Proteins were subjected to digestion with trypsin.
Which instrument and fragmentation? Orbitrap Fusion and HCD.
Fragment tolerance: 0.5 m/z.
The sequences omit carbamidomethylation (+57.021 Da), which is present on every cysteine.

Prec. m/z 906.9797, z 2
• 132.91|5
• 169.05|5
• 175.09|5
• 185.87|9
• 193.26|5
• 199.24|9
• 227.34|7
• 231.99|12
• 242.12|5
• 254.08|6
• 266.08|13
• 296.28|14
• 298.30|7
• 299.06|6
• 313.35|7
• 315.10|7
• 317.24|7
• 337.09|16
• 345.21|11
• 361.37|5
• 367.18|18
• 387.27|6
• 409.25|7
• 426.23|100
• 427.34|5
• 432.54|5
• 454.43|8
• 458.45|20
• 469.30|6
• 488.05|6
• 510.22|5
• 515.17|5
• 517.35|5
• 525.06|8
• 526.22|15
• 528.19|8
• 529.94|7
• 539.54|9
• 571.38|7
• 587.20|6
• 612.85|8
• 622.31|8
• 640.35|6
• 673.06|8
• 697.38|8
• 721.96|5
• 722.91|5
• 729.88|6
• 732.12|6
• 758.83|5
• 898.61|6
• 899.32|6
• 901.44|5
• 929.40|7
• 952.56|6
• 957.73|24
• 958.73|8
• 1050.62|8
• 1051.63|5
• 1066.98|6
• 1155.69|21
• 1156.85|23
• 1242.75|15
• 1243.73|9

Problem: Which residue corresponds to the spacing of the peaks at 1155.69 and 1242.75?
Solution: The residue mass of serine (S) is 87.03, which matches the gap of 87.06.

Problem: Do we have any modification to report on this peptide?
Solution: None.

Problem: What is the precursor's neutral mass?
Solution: 1811.945 Da, where the mass equals 2 times (m/z − 1.00728).

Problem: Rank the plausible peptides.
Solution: LIACLSPTPVGTDELAR (99%)

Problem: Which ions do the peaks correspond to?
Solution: [(175.09, "y1"), (957.73, "y9"), (529.94, "y10^2"), (1155.69, "y11"), (1242.75, "y12"), (622.31, "y12^2"), (227.34, "b2"), (298.30, "b3"), (458.45, "b4"), (571.38, "b5"), (640.35, "b6-H2O"), (199.24, "a2"), (958.73, "y9 iso1"), (1243.73, "y12 iso1")]

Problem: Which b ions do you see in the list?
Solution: b2, b3, b4 and b5.

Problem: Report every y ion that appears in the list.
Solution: y1, y9, y10, y11 and y12.

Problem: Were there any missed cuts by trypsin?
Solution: None.

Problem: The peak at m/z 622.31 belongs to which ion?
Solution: mz=622.31; ion=y12^2; description=the last 12 residues (SPTPVGTDELAR), charge 2+